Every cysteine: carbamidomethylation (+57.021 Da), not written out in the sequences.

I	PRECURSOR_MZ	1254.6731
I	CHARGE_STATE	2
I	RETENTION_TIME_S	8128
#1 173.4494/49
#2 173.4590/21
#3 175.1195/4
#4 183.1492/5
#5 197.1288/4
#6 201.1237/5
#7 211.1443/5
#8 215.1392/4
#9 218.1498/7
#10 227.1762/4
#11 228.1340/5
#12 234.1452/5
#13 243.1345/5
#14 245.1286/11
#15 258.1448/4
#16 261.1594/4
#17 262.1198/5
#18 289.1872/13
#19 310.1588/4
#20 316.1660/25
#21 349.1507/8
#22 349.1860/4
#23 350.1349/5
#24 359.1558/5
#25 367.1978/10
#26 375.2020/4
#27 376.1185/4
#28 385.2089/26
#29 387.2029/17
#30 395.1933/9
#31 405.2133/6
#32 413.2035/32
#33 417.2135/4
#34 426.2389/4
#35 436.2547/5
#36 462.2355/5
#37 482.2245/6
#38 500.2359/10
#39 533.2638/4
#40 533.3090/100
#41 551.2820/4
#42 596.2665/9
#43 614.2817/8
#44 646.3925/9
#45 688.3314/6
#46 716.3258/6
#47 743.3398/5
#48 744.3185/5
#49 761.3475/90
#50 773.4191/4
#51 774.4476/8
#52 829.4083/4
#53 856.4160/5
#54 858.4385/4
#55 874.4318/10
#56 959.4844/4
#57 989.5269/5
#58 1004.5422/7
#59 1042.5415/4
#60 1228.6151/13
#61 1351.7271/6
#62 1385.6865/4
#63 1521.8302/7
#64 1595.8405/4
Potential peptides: {"[Gln->pyro-Glu]-QSTISNFILGLSFITEGAIPFAAK": 0.99}
Modified residues: cyclisation to pyroglutamate on the N-terminus | Formula: C118H182N26O34 | Precursor mass error: +0.2 ppm | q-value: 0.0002 | Taxon: Fusobacterium nucleatum | Precursor neutral mass: 2507.332 Da | Order not shown by the fragments: Q1-I4, G10-L11, S12-I14, T15-E16, G17-A18, A23-K24
Assignments: IP-CO internal (183.1492), TI-H2O internal (197.1288), y2-NH3 (201.1237), IP internal (211.1443), TI internal (215.1392), y2 (218.1498), IL internal (227.1762), PF internal (245.1286), GLS internal (258.1448), FI internal (261.1594), NF internal (262.1198), y3 (289.1872), PFA internal (316.1660), SNF internal (349.1507), TEGA internal (359.1558), NFI internal (375.2020), a4 (385.2089), PFAA internal (387.2029), b4-H2O (395.1933), GLSF internal (405.2133), b4 (413.2035), y4 (436.2547), ISNF internal (462.2355), b5-H2O (482.2245), b5 (500.2359), y5 (533.3090), b6-H2O (596.2665), b6 (614.2817), y6 (646.3925), b7-H2O (743.3398), b7-NH3 (744.3185), b7 (761.3475), y8 (774.4476), b8-H2O (856.4160), b8 (874.4318), y10 (1004.5422), y13 (1351.7271), y15 (1521.8302)

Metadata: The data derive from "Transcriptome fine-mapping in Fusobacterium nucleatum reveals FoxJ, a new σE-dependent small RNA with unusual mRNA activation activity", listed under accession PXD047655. Source organism: Fusobacterium nucleatum subsp. nucleatum ATCC 23726. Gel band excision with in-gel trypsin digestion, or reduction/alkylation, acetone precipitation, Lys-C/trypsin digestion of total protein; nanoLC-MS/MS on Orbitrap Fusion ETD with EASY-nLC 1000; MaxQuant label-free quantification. Conditions of this sample: strain: ATCC 23726; material: cells; genome: NZ_CP028109.1. enzyme=trypsin. Fragmentation: HCD; instrument: Orbitrap Fusion.